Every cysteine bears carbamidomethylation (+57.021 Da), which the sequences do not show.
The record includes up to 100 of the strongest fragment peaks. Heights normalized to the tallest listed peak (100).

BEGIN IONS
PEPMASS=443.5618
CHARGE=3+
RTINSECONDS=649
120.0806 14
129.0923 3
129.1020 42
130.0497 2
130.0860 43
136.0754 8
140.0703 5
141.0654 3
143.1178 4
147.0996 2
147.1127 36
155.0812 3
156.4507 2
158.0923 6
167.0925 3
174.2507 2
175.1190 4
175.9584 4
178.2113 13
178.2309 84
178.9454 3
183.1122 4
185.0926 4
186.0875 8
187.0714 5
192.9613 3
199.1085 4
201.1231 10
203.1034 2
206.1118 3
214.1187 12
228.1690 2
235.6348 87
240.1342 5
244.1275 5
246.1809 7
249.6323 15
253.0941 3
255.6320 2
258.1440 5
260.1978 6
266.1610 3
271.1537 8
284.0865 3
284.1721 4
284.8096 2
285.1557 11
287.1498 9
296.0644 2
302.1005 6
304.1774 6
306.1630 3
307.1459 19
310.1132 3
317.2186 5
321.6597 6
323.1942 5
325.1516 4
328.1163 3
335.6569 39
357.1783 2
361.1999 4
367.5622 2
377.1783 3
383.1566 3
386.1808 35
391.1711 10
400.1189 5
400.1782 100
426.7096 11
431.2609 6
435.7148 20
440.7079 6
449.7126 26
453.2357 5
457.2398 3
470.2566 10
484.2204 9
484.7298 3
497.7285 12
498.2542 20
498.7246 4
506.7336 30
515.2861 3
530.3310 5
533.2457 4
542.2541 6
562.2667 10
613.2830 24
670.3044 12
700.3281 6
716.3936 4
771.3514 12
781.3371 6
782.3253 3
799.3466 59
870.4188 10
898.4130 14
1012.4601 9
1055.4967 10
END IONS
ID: FRGHDGEVNAVK
Probability: 99%
Modified residues: none | Formula: C57H89N19O18 | Monoisotopic mass: 1327.6633 Da | Mass error: +0.2 ppm | Matched intensity: 59% | Bond coverage: 10 of 11 | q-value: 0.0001
Assignments: {"147.1127": "y1", "246.1809": "y2", "317.2186": "y3", "431.2609": "y4", "530.3310": "y5", "716.3936": "y7", "304.1774": "b2", "361.1999": "b3", "498.2542": "b4", "249.6323": "b4(2+)", "613.2830": "b5", "307.1459": "b5(2+)", "670.3044": "b6", "335.6569": "b6(2+)", "799.3466": "b7", "400.1782": "b7(2+)", "898.4130": "b8", "449.7126": "b8(2+)", "1012.4601": "b9", "506.7336": "b9(2+)", "542.2541": "b10(2+)", "129.1020": "y1-18", "130.0860": "y1-17", "228.1690": "y2-18", "287.1498": "b2-17", "781.3371": "b7-18", "782.3253": "b7-17", "391.1711": "b7-18(2+)", "440.7079": "b8-18(2+)", "497.7285": "b9-18(2+)", "533.2457": "b10-18(2+)", "771.3514": "a7", "870.4188": "a8", "158.0923": "NA-28 internal", "186.0875": "NA internal", "187.0714": "GE internal", "214.1187": "VN internal", "253.0941": "HD internal", "284.0865": "DGE-18 internal", "285.1557": "VNA internal", "302.1005": "DGE internal", "310.1132": "GHD internal", "120.0806": "imm(F)"}

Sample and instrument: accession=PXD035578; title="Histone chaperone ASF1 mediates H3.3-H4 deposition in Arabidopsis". The sample was taken from Arabidopsis thaliana. Co-immunoprecipitation of epitope-tagged ASF1 from young inflorescences; urea digestion with Lys-C and trypsin; C18 desalting; 140 min nano-LC gradient on an in-house ReproSil C18 column; Orbitrap Fusion/Lumos MS/MS. The sample: strain: Col-0; method: IP-MS, 140 min gradient, Orbitrap. Proteolysis was carried out with trypsin. Fragmentation used: HCD.